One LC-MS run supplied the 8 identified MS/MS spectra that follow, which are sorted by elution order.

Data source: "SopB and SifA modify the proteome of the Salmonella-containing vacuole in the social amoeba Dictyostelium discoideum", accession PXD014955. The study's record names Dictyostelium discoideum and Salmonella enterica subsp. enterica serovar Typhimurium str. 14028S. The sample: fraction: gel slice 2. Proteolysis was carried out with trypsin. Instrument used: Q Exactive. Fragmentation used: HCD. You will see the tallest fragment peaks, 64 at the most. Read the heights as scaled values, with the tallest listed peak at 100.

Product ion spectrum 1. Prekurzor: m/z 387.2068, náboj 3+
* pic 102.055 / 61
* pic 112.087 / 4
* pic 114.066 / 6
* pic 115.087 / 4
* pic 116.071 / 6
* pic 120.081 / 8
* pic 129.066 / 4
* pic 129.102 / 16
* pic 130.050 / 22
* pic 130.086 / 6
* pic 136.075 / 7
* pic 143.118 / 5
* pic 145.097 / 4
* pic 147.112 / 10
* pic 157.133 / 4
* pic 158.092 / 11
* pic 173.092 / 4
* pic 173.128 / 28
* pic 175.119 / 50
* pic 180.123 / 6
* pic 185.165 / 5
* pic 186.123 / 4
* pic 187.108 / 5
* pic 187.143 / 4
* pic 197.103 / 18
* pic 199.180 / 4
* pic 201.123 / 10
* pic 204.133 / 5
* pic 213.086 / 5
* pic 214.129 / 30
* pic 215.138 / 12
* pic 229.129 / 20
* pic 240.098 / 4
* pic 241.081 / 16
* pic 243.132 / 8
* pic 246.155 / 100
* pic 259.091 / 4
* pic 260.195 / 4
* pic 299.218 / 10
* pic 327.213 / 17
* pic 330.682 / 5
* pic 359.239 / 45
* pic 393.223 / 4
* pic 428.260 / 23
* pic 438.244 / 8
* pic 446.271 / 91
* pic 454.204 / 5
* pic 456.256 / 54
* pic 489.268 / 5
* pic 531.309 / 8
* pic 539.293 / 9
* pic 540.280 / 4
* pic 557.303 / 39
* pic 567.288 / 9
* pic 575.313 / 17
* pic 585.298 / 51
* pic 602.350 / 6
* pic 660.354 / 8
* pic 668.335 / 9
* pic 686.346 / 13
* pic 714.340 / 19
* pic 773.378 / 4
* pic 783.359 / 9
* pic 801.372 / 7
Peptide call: GRLEEESIAR, probability 0.99
PTMs: none; Precursor mass error: -0.6 ppm; Protein: Myosin-2 heavy chain (mhcA, P08799); Species: Dictyostelium discoideum; Measured neutral mass: 1158.599 Da; Order not shown by the fragments: G1-R2
Labelled peaks:
* pic 102.055 / 61 imm. E
* pic 112.087 / 4 imm. R-NH3
* pic 114.066 / 6 ?
* pic 115.087 / 4 ?
* pic 116.071 / 6 ?
* pic 120.081 / 8 ?
* pic 129.066 / 4 ?
* pic 129.102 / 16 ?
* pic 130.050 / 22 ?
* pic 130.086 / 6 ?
* pic 136.075 / 7 ?
* pic 143.118 / 5 ?
* pic 145.097 / 4 ?
* pic 147.112 / 10 ?
* pic 157.133 / 4 ?
* pic 158.092 / 11 y1-NH3
* pic 173.092 / 4 ?
* pic 173.128 / 28 int SI-CO
* pic 175.119 / 50 y1
* pic 180.123 / 6 y3^2+
* pic 185.165 / 5 ?
* pic 186.123 / 4 ?
* pic 187.108 / 5 ?
* pic 187.143 / 4 ?
* pic 197.103 / 18 b2-NH3
* pic 199.180 / 4 ?
* pic 201.123 / 10 int SI
* pic 204.133 / 5 ?
* pic 213.086 / 5 ?
* pic 214.129 / 30 b2
* pic 215.138 / 12 int LE-CO
* pic 229.129 / 20 y2-NH3
* pic 240.098 / 4 ?
* pic 241.081 / 16 int EE-H2O
* pic 243.132 / 8 int LE
* pic 246.155 / 100 y2
* pic 259.091 / 4 int EE
* pic 260.195 / 4 ?
* pic 299.218 / 10 a3
* pic 327.213 / 17 b3
* pic 330.682 / 5 ?
* pic 359.239 / 45 y3
* pic 393.223 / 4 ?
* pic 428.260 / 23 y4-H2O
* pic 438.244 / 8 b4-H2O
* pic 446.271 / 91 y4
* pic 454.204 / 5 ?
* pic 456.256 / 54 b4
* pic 489.268 / 5 ?
* pic 531.309 / 8 ?
* pic 539.293 / 9 ?
* pic 540.280 / 4 ?
* pic 557.303 / 39 y5-H2O
* pic 567.288 / 9 b5-H2O
* pic 575.313 / 17 y5
* pic 585.298 / 51 b5
* pic 602.350 / 6 ?
* pic 660.354 / 8 ?
* pic 668.335 / 9 ?
* pic 686.346 / 13 y6-H2O
* pic 714.340 / 19 b6
* pic 773.378 / 4 a7
* pic 783.359 / 9 b7-H2O
* pic 801.372 / 7 b7

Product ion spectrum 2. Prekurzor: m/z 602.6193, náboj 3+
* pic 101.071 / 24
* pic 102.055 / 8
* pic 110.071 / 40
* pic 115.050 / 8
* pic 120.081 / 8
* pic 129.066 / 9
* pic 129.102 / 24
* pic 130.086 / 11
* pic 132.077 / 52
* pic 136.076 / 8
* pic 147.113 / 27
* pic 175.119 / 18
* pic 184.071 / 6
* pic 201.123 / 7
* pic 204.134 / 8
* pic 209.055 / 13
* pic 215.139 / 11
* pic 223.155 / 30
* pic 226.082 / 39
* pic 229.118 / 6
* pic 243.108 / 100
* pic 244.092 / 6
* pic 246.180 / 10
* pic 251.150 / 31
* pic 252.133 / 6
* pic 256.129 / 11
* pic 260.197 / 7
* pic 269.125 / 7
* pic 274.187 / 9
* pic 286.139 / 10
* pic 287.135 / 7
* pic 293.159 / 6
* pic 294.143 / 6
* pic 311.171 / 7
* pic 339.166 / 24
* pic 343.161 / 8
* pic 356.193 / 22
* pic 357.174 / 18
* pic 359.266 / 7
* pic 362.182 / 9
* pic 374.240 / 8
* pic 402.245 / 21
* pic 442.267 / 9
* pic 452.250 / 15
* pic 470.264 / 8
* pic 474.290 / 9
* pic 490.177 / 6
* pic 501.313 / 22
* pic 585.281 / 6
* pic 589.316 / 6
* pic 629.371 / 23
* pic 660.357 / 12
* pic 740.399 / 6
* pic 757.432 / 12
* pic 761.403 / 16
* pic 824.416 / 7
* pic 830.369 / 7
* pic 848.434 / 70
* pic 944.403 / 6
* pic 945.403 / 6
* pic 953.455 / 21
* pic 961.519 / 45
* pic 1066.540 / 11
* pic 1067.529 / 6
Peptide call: ASQFNEQDEQQVQVR, probability 0.90
PTMs: none; Precursor mass error: +1.1 ppm; Protein: Talin-A (talA, P0CE95); Species: Dictyostelium discoideum; Measured neutral mass: 1804.836 Da; Order not shown by the fragments: A1-Q3, F4-E9
Labelled peaks:
* pic 101.071 / 24 imm. Q
* pic 102.055 / 8 imm. E
* pic 110.071 / 40 ?
* pic 115.050 / 8 ?
* pic 120.081 / 8 imm. F
* pic 129.066 / 9 ?
* pic 129.102 / 24 ?
* pic 130.086 / 11 ?
* pic 132.077 / 52 ?
* pic 136.076 / 8 ?
* pic 147.113 / 27 ?
* pic 175.119 / 18 y1
* pic 184.071 / 6 ?
* pic 201.123 / 7 ?
* pic 204.134 / 8 ?
* pic 209.055 / 13 ?
* pic 215.139 / 11 ?
* pic 223.155 / 30 ?
* pic 226.082 / 39 ?
* pic 229.118 / 6 ?
* pic 243.108 / 100 ?
* pic 244.092 / 6 ?
* pic 246.180 / 10 ?
* pic 251.150 / 31 ?
* pic 252.133 / 6 ?
* pic 256.129 / 11 ?
* pic 260.197 / 7 ?
* pic 269.125 / 7 b3-H2O
* pic 274.187 / 9 y2
* pic 286.139 / 10 ?
* pic 287.135 / 7 b3
* pic 293.159 / 6 ?
* pic 294.143 / 6 ?
* pic 311.171 / 7 ?
* pic 339.166 / 24 ?
* pic 343.161 / 8 ?
* pic 356.193 / 22 ?
* pic 357.174 / 18 ?
* pic 359.266 / 7 ?
* pic 362.182 / 9 ?
* pic 374.240 / 8 ?
* pic 402.245 / 21 y3
* pic 442.267 / 9 ?
* pic 452.250 / 15 ?
* pic 470.264 / 8 ?
* pic 474.290 / 9 ?
* pic 490.177 / 6 ?
* pic 501.313 / 22 y4
* pic 585.281 / 6 ?
* pic 589.316 / 6 ?
* pic 629.371 / 23 y5
* pic 660.357 / 12 ?
* pic 740.399 / 6 y6-NH3
* pic 757.432 / 12 y6
* pic 761.403 / 16 ?
* pic 824.416 / 7 ?
* pic 830.369 / 7 ?
* pic 848.434 / 70 ?
* pic 944.403 / 6 ?
* pic 945.403 / 6 ?
* pic 953.455 / 21 ?
* pic 961.519 / 45 ?
* pic 1066.540 / 11 ?
* pic 1067.529 / 6 ?

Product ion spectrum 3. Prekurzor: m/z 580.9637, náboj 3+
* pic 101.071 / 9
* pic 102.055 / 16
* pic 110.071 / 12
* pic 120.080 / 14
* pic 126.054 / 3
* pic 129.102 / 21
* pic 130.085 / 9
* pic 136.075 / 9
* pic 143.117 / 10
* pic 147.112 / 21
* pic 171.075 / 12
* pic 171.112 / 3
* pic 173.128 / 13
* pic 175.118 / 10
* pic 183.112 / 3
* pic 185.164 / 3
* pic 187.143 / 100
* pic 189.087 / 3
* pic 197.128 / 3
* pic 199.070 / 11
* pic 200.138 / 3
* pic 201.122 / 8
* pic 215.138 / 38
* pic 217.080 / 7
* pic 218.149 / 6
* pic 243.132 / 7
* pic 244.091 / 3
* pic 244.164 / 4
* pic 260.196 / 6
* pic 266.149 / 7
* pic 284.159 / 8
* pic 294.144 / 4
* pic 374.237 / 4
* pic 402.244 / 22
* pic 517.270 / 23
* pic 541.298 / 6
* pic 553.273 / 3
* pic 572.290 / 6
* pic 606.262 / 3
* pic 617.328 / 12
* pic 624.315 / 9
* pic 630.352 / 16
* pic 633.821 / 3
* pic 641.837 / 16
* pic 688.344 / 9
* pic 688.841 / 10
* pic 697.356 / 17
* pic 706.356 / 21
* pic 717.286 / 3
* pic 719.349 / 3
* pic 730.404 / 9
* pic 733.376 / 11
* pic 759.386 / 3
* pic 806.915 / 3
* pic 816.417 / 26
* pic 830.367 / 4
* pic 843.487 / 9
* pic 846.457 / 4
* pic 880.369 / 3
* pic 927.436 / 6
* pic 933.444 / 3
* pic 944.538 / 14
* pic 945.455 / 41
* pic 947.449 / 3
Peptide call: ESIESNHTLLNENIK, probability 0.99
PTMs: none; Precursor mass error: +0.2 ppm; Protein: DOCK family protein (zizB, Q54CA8); Species: Dictyostelium discoideum; Measured neutral mass: 1739.869 Da; Order not shown by the fragments: E1-S2, S5-N6, N11-E12
Labelled peaks:
* pic 101.071 / 9 ?
* pic 102.055 / 16 a1
* pic 110.071 / 12 imm. H
* pic 120.080 / 14 ?
* pic 126.054 / 3 ?
* pic 129.102 / 21 y1-H2O
* pic 130.085 / 9 y1-NH3
* pic 136.075 / 9 ?
* pic 143.117 / 10 ?
* pic 147.112 / 21 y1
* pic 171.075 / 12 ?
* pic 171.112 / 3 ?
* pic 173.128 / 13 ?
* pic 175.118 / 10 ?
* pic 183.112 / 3 ?
* pic 185.164 / 3 ?
* pic 187.143 / 100 ?
* pic 189.087 / 3 a2
* pic 197.128 / 3 ?
* pic 199.070 / 11 b2-H2O
* pic 200.138 / 3 ?
* pic 201.122 / 8 ?
* pic 215.138 / 38 ?
* pic 217.080 / 7 b2
* pic 218.149 / 6 ?
* pic 243.132 / 7 ?
* pic 244.091 / 3 ?
* pic 244.164 / 4 ?
* pic 260.196 / 6 y2
* pic 266.149 / 7 ?
* pic 284.159 / 8 ?
* pic 294.144 / 4 ?
* pic 374.237 / 4 y3
* pic 402.244 / 22 ?
* pic 517.270 / 23 ?
* pic 541.298 / 6 y9^2+
* pic 553.273 / 3 ?
* pic 572.290 / 6 ?
* pic 606.262 / 3 ?
* pic 617.328 / 12 y5
* pic 624.315 / 9 ?
* pic 630.352 / 16 ?
* pic 633.821 / 3 ?
* pic 641.837 / 16 y11^2+
* pic 688.344 / 9 ?
* pic 688.841 / 10 ?
* pic 697.356 / 17 y12-H2O^2+
* pic 706.356 / 21 y12^2+
* pic 717.286 / 3 ?
* pic 719.349 / 3 ?
* pic 730.404 / 9 y6
* pic 733.376 / 11 ?
* pic 759.386 / 3 ?
* pic 806.915 / 3 ?
* pic 816.417 / 26 ?
* pic 830.367 / 4 ?
* pic 843.487 / 9 y7
* pic 846.457 / 4 ?
* pic 880.369 / 3 b8-H2O
* pic 927.436 / 6 ?
* pic 933.444 / 3 ?
* pic 944.538 / 14 y8
* pic 945.455 / 41 ?
* pic 947.449 / 3 ?

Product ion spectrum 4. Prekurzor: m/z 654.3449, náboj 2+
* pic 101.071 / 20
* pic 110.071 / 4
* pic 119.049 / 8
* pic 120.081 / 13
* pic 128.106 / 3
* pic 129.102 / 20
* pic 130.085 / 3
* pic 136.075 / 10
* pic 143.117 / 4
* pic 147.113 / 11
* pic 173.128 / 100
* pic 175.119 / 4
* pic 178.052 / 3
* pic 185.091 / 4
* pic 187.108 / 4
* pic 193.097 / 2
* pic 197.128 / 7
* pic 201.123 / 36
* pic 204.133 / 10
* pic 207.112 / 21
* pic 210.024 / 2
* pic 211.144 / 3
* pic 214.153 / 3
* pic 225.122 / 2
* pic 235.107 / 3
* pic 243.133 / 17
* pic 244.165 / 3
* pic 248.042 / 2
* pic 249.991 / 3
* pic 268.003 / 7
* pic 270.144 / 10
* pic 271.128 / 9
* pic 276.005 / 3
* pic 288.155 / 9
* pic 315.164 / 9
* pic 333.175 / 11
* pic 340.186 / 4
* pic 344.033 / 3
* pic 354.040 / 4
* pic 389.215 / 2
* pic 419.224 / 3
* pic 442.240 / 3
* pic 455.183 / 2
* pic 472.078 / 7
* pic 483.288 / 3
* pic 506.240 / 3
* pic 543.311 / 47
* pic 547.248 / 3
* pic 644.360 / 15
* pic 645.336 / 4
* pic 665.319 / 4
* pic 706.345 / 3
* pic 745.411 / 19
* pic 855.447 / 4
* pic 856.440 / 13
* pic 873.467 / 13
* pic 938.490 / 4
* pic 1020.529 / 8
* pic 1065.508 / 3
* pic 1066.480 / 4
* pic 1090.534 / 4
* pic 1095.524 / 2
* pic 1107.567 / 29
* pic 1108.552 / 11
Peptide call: TVSFQTTPIEGK, probability 0.99
PTMs: none; Precursor mass error: -1.2 ppm; Protein: C2H2-type zinc finger-containing protein (gxcT, Q55DL8); Species: Dictyostelium discoideum; Measured neutral mass: 1306.675 Da; Order not shown by the fragments: T1-V2, P8-I9
Labelled peaks:
* pic 101.071 / 20 imm. Q
* pic 110.071 / 4 ?
* pic 119.049 / 8 ?
* pic 120.081 / 13 imm. F
* pic 128.106 / 3 ?
* pic 129.102 / 20 y1-H2O
* pic 130.085 / 3 y1-NH3
* pic 136.075 / 10 ?
* pic 143.117 / 4 ?
* pic 147.113 / 11 y1
* pic 173.128 / 100 a2
* pic 175.119 / 4 ?
* pic 178.052 / 3 ?
* pic 185.091 / 4 ?
* pic 187.108 / 4 y2-NH3
* pic 193.097 / 2 ?
* pic 197.128 / 7 ?
* pic 201.123 / 36 b2
* pic 204.133 / 10 y2
* pic 207.112 / 21 int SF-CO
* pic 210.024 / 2 ?
* pic 211.144 / 3 int PI
* pic 214.153 / 3 ?
* pic 225.122 / 2 int IE-H2O
* pic 235.107 / 3 int SF
* pic 243.133 / 17 int IE
* pic 244.165 / 3 ?
* pic 248.042 / 2 ?
* pic 249.991 / 3 ?
* pic 268.003 / 7 ?
* pic 270.144 / 10 b3-H2O
* pic 271.128 / 9 ?
* pic 276.005 / 3 ?
* pic 288.155 / 9 b3
* pic 315.164 / 9 y3-H2O
* pic 333.175 / 11 y3
* pic 340.186 / 4 int PIE
* pic 344.033 / 3 ?
* pic 354.040 / 4 ?
* pic 389.215 / 2 ?
* pic 419.224 / 3 ?
* pic 442.240 / 3 ?
* pic 455.183 / 2 ?
* pic 472.078 / 7 ?
* pic 483.288 / 3 ?
* pic 506.240 / 3 ?
* pic 543.311 / 47 y5
* pic 547.248 / 3 ?
* pic 644.360 / 15 y6
* pic 645.336 / 4 parent-H2O^2+
* pic 665.319 / 4 ?
* pic 706.345 / 3 ?
* pic 745.411 / 19 y7
* pic 855.447 / 4 y8-H2O
* pic 856.440 / 13 y8-NH3
* pic 873.467 / 13 y8
* pic 938.490 / 4 ?
* pic 1020.529 / 8 y9
* pic 1065.508 / 3 ?
* pic 1066.480 / 4 ?
* pic 1090.534 / 4 y10-NH3
* pic 1095.524 / 2 ?
* pic 1107.567 / 29 y10
* pic 1108.552 / 11 ?

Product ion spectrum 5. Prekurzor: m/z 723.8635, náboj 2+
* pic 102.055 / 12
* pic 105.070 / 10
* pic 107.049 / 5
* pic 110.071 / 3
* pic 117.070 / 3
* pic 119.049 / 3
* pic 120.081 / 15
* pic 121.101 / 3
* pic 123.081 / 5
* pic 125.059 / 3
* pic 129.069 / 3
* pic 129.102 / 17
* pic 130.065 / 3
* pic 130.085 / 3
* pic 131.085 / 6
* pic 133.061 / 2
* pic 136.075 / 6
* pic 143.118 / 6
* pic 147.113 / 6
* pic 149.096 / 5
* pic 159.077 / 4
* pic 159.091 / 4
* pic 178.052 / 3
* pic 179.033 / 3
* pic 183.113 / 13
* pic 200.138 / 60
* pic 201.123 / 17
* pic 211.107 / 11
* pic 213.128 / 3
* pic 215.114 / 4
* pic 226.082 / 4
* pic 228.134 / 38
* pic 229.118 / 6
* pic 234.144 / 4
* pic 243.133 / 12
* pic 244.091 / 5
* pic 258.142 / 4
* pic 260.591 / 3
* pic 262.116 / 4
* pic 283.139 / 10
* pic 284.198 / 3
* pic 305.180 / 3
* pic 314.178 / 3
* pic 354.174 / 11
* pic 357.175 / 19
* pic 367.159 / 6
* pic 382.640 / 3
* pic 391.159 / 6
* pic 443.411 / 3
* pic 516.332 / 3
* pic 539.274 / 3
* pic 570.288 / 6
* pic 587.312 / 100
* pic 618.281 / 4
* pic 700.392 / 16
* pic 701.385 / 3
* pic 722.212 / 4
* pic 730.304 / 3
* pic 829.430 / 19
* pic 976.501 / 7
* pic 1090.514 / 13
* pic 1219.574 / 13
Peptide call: NLENFEIPANASK, probability 0.99
PTMs: none; Precursor mass error: -1.8 ppm; Protein: SH3 domain-containing protein (docA, Q54DS6); Species: Dictyostelium discoideum; Measured neutral mass: 1445.712 Da; Order not shown by the fragments: N1-L2, P8-N10
Labelled peaks:
* pic 102.055 / 12 imm. E
* pic 105.070 / 10 ?
* pic 107.049 / 5 ?
* pic 110.071 / 3 ?
* pic 117.070 / 3 ?
* pic 119.049 / 3 ?
* pic 120.081 / 15 imm. F
* pic 121.101 / 3 ?
* pic 123.081 / 5 ?
* pic 125.059 / 3 ?
* pic 129.069 / 3 ?
* pic 129.102 / 17 y1-H2O
* pic 130.065 / 3 ?
* pic 130.085 / 3 y1-NH3
* pic 131.085 / 6 ?
* pic 133.061 / 2 ?
* pic 136.075 / 6 ?
* pic 143.118 / 6 ?
* pic 147.113 / 6 y1
* pic 149.096 / 5 ?
* pic 159.077 / 4 int AS
* pic 159.091 / 4 ?
* pic 178.052 / 3 ?
* pic 179.033 / 3 ?
* pic 183.113 / 13 ?
* pic 200.138 / 60 a2
* pic 201.123 / 17 ?
* pic 211.107 / 11 b2-NH3
* pic 213.128 / 3 ?
* pic 215.114 / 4 ?
* pic 226.082 / 4 int EN-H2O
* pic 228.134 / 38 b2
* pic 229.118 / 6 ?
* pic 234.144 / 4 y2
* pic 243.133 / 12 int LE
* pic 244.091 / 5 int EN
* pic 258.142 / 4 ?
* pic 260.591 / 3 ?
* pic 262.116 / 4 int NF
* pic 283.139 / 10 int PAN
* pic 284.198 / 3 ?
* pic 305.180 / 3 y3
* pic 314.178 / 3 ?
* pic 354.174 / 11 int PANA
* pic 357.175 / 19 b3
* pic 367.159 / 6 ?
* pic 382.640 / 3 ?
* pic 391.159 / 6 int ENF
* pic 443.411 / 3 ?
* pic 516.332 / 3 ?
* pic 539.274 / 3 ?
* pic 570.288 / 6 y6-NH3
* pic 587.312 / 100 y6
* pic 618.281 / 4 b5
* pic 700.392 / 16 y7
* pic 701.385 / 3 ?
* pic 722.212 / 4 ?
* pic 730.304 / 3 b6-NH3
* pic 829.430 / 19 y8
* pic 976.501 / 7 y9
* pic 1090.514 / 13 ?
* pic 1219.574 / 13 y11

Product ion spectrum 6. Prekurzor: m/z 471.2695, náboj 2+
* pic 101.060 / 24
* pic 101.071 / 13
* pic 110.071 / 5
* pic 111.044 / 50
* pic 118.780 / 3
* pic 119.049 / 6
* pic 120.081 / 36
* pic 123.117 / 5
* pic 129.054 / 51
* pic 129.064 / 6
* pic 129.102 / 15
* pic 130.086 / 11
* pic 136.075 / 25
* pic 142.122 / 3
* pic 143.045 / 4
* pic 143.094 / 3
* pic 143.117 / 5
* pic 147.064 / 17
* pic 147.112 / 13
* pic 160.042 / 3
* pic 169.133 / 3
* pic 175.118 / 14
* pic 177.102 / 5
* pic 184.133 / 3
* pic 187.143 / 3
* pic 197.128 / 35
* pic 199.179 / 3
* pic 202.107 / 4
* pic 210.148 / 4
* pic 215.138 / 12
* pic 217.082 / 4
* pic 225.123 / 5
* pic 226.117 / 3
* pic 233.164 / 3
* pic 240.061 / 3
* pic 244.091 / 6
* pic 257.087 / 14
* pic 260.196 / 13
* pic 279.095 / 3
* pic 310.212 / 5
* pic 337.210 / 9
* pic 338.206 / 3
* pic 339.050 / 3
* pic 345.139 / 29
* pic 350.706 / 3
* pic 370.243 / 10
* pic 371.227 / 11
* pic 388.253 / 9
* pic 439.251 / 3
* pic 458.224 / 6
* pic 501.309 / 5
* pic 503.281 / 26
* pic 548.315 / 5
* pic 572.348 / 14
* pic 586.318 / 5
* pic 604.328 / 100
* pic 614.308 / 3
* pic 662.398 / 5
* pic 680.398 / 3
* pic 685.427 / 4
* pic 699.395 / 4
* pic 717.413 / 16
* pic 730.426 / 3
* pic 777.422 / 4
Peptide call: [-17.0265]-QIITDQIK, probability 0.99
PTMs: cyclisation to pyroglutamate on the N-terminus; Precursor mass error: +1.6 ppm; Protein: EGF-like domain-containing protein (DDB_G0279485, Q54WR3); Species: Dictyostelium discoideum; Measured neutral mass: 940.524 Da; Order not shown by the fragments: Q1-I2
Labelled peaks:
* pic 101.060 / 24 ?
* pic 101.071 / 13 imm. Q
* pic 110.071 / 5 ?
* pic 111.044 / 50 ?
* pic 118.780 / 3 ?
* pic 119.049 / 6 ?
* pic 120.081 / 36 ?
* pic 123.117 / 5 ?
* pic 129.054 / 51 ?
* pic 129.064 / 6 ?
* pic 129.102 / 15 y1-H2O
* pic 130.086 / 11 y1-NH3
* pic 136.075 / 25 ?
* pic 142.122 / 3 ?
* pic 143.045 / 4 ?
* pic 143.094 / 3 ?
* pic 143.117 / 5 ?
* pic 147.064 / 17 ?
* pic 147.112 / 13 y1
* pic 160.042 / 3 ?
* pic 169.133 / 3 ?
* pic 175.118 / 14 ?
* pic 177.102 / 5 ?
* pic 184.133 / 3 ?
* pic 187.143 / 3 ?
* pic 197.128 / 35 a2
* pic 199.179 / 3 ?
* pic 202.107 / 4 ?
* pic 210.148 / 4 ?
* pic 215.138 / 12 ?
* pic 217.082 / 4 ?
* pic 225.123 / 5 b2
* pic 226.117 / 3 ?
* pic 233.164 / 3 ?
* pic 240.061 / 3 ?
* pic 244.091 / 6 ?
* pic 257.087 / 14 ?
* pic 260.196 / 13 y2
* pic 279.095 / 3 ?
* pic 310.212 / 5 a3
* pic 337.210 / 9 ?
* pic 338.206 / 3 b3
* pic 339.050 / 3 ?
* pic 345.139 / 29 int TDQ
* pic 350.706 / 3 ?
* pic 370.243 / 10 y3-H2O
* pic 371.227 / 11 y3-NH3
* pic 388.253 / 9 y3
* pic 439.251 / 3 b4
* pic 458.224 / 6 int ITDQ
* pic 501.309 / 5 ?
* pic 503.281 / 26 y4
* pic 548.315 / 5 ?
* pic 572.348 / 14 ?
* pic 586.318 / 5 y5-H2O
* pic 604.328 / 100 y5
* pic 614.308 / 3 ?
* pic 662.398 / 5 ?
* pic 680.398 / 3 ?
* pic 685.427 / 4 ?
* pic 699.395 / 4 y6-H2O
* pic 717.413 / 16 y6
* pic 730.426 / 3 ?
* pic 777.422 / 4 ?

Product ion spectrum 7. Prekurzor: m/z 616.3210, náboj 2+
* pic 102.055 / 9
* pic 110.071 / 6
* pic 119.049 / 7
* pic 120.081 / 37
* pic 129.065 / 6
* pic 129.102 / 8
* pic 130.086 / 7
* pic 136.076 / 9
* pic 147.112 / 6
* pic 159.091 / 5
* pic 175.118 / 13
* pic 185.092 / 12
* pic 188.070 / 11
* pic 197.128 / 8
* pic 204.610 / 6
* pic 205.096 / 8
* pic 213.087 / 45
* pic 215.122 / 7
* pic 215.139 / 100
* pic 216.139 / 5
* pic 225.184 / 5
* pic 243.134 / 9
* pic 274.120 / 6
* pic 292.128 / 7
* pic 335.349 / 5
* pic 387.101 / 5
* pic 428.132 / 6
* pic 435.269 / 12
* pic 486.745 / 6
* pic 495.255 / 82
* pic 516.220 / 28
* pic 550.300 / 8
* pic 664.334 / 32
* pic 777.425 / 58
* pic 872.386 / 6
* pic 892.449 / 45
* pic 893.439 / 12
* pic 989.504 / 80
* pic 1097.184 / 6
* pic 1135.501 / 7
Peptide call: EIPDLNDFIR, probability 0.99
PTMs: none; Precursor mass error: +2.4 ppm; Protein: Sacsin/Nov domain-containing protein (DDB_G0268852, Q55EK4); Species: Dictyostelium discoideum; Measured neutral mass: 1230.627 Da; Order not shown by the fragments: E1-I2, F8-I9
Labelled peaks:
* pic 102.055 / 9 a1
* pic 110.071 / 6 ?
* pic 119.049 / 7 ?
* pic 120.081 / 37 imm. F
* pic 129.065 / 6 ?
* pic 129.102 / 8 ?
* pic 130.086 / 7 ?
* pic 136.076 / 9 ?
* pic 147.112 / 6 ?
* pic 159.091 / 5 ?
* pic 175.118 / 13 y1
* pic 185.092 / 12 int PD-CO
* pic 188.070 / 11 ?
* pic 197.128 / 8 ?
* pic 204.610 / 6 ?
* pic 205.096 / 8 ?
* pic 213.087 / 45 int PD
* pic 215.122 / 7 ?
* pic 215.139 / 100 a2
* pic 216.139 / 5 ?
* pic 225.184 / 5 ?
* pic 243.134 / 9 b2
* pic 274.120 / 6 ?
* pic 292.128 / 7 ?
* pic 335.349 / 5 ?
* pic 387.101 / 5 ?
* pic 428.132 / 6 ?
* pic 435.269 / 12 y3
* pic 486.745 / 6 y8-NH3^2+
* pic 495.255 / 82 y8^2+
* pic 516.220 / 28 ?
* pic 550.300 / 8 y4
* pic 664.334 / 32 y5
* pic 777.425 / 58 y6
* pic 872.386 / 6 ?
* pic 892.449 / 45 y7
* pic 893.439 / 12 ?
* pic 989.504 / 80 y8
* pic 1097.184 / 6 ?
* pic 1135.501 / 7 ?

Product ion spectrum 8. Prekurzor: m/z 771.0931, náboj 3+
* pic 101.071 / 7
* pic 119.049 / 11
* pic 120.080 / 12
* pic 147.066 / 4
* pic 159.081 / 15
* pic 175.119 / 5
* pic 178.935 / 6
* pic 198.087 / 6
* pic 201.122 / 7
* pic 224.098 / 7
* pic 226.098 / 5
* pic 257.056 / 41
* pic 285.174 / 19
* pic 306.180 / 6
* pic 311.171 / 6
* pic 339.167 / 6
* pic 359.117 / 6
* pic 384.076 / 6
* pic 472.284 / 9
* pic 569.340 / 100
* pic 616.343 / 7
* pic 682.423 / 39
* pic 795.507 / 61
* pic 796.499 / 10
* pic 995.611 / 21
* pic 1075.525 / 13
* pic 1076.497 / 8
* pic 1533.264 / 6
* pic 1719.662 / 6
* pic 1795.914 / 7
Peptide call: LFNQLTNEDLQSIILPPLSR, probability 0.90
PTMs: none; Precursor mass error: -0.4 ppm; Protein: eIF-2-alpha kinase activator GCN1 (gcn1, Q54WR2); Species: Dictyostelium discoideum; Measured neutral mass: 2310.257 Da; Order not shown by the fragments: L1-L5, T6-Q11, S12-I13, P17-S19
Labelled peaks:
* pic 101.071 / 7 imm. Q
* pic 119.049 / 11 ?
* pic 120.080 / 12 imm. F
* pic 147.066 / 4 ?
* pic 159.081 / 15 ?
* pic 175.119 / 5 y1
* pic 178.935 / 6 ?
* pic 198.087 / 6 ?
* pic 201.122 / 7 int SI
* pic 224.098 / 7 ?
* pic 226.098 / 5 ?
* pic 257.056 / 41 ?
* pic 285.174 / 19 y5^2+
* pic 306.180 / 6 ?
* pic 311.171 / 6 ?
* pic 339.167 / 6 ?
* pic 359.117 / 6 int NED
* pic 384.076 / 6 ?
* pic 472.284 / 9 y4
* pic 569.340 / 100 y5
* pic 616.343 / 7 b5
* pic 682.423 / 39 y6
* pic 795.507 / 61 y7
* pic 796.499 / 10 ?
* pic 995.611 / 21 y9
* pic 1075.525 / 13 ?
* pic 1076.497 / 8 ?
* pic 1533.264 / 6 ?
* pic 1719.662 / 6 ?
* pic 1795.914 / 7 ?